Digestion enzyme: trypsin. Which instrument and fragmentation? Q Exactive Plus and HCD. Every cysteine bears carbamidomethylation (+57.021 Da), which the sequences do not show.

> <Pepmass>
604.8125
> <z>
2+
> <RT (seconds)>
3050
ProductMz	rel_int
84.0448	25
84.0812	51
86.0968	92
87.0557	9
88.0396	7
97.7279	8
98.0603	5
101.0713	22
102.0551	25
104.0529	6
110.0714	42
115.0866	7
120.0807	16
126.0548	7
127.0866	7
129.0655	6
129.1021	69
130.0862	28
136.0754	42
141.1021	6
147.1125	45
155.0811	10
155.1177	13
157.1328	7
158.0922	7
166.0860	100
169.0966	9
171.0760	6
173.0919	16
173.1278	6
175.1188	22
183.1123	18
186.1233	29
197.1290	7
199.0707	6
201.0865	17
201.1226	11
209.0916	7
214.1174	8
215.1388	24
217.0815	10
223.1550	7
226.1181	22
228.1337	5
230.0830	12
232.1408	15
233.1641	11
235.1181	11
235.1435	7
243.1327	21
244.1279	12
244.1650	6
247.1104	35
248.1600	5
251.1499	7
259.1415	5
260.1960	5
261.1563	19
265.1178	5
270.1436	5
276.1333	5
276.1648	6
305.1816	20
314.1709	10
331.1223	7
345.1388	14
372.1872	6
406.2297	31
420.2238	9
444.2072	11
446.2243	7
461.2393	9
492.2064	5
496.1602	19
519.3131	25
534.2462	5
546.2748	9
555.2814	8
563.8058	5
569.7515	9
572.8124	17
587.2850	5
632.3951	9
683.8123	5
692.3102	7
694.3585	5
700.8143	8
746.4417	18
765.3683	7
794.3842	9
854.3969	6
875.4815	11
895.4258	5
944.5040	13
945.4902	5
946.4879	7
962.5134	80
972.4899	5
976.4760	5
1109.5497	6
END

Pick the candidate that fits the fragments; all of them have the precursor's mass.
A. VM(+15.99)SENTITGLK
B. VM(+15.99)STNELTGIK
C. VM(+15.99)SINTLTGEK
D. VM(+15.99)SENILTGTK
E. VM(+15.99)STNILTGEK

It's D: VM(+15.99)SENILTGTK.

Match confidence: very high, 99%
Annotated peaks:
86.0968	imm(L/I)
962.5134	y9
129.1021	y1-H2O
84.0812	imm(K-NH3)
147.1125	y1
247.1104	b2
406.2297	y4
130.0862	y1-NH3
519.3131	y5
84.0448	imm(E-H2O)
102.0551	imm(E)
305.1816	y3
183.1123	b2-CH4SO
746.4417	y7
572.8124	p-CH4SO++
944.5040	y9-H2O
875.4815	y8
444.2072	internal-SENI
632.3951	y6
87.0557	imm(N)
546.2748	y10-H2O++
555.2814	y10++
331.1223	internal-SEN
1109.5497	y10
104.0529	imm(M)
945.4902	y9-NH3
248.1600	y2
270.1436	b3-CH4SO